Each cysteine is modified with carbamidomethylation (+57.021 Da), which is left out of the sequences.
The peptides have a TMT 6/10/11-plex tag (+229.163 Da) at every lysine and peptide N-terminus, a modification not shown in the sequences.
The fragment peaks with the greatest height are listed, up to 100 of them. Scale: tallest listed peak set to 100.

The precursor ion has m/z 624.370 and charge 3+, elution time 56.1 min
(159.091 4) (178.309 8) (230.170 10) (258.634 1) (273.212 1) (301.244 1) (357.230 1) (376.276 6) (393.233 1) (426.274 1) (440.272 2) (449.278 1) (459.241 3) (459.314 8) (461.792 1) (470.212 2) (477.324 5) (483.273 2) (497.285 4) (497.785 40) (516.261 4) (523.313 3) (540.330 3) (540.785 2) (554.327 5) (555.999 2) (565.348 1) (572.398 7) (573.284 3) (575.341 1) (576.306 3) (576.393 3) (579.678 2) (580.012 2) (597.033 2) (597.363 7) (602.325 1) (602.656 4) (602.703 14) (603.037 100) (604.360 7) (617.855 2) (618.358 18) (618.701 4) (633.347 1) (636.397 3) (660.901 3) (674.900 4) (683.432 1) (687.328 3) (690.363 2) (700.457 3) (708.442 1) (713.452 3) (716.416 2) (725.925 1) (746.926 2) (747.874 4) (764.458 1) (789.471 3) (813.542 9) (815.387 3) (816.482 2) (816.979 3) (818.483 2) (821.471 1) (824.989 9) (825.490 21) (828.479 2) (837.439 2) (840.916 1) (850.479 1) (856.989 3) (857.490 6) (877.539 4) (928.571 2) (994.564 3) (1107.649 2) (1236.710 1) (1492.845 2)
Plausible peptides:
1. YKEDIQLM[+15.9949]K (almost certain)
Molecular formula: C76[13C]12H146N15[15N]3O23S; Theoretical neutral mass: 1870.0843 Da; Share of listed intensity explained: 56%; Observed mass: 1870.088 Da
Peak assignments: cleaved tag = 230.17, y1 = 376.28, b1 = 393.23, b3^2+ = 440.27, y2-CH4SO = 459.31, b4^2+ = 497.79, y2 = 523.31, b5^2+ = 554.33, y3-CH4SO = 572.40, parent-CH4SO^3+ = 603.04, b6^2+ = 618.36, parent-NH3^3+ = 618.70, y3 = 636.40, b7^2+ = 674.90, y4-CH4SO = 700.46, y4 = 764.46, y5-CH4SO = 813.54, y5 = 877.54, y6-CH4SO = 928.57, b4 = 994.56, b5 = 1107.65

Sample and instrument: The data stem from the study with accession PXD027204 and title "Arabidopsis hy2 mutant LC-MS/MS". Biological source: Arabidopsis thaliana. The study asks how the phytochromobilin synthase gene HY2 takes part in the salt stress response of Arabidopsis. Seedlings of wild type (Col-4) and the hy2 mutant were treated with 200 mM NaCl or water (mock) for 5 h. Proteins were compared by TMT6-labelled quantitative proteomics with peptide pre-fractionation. Conditions of this sample: strain: Col-4; material: seedlings; genotype: wild type; medium: half-strength Murashige and Skoog, 1% sucrose, agar; fraction: 5. The digest was prepared with trypsin. The fragmentation method was HCD, and the measurements were made on Orbitrap Fusion Lumos.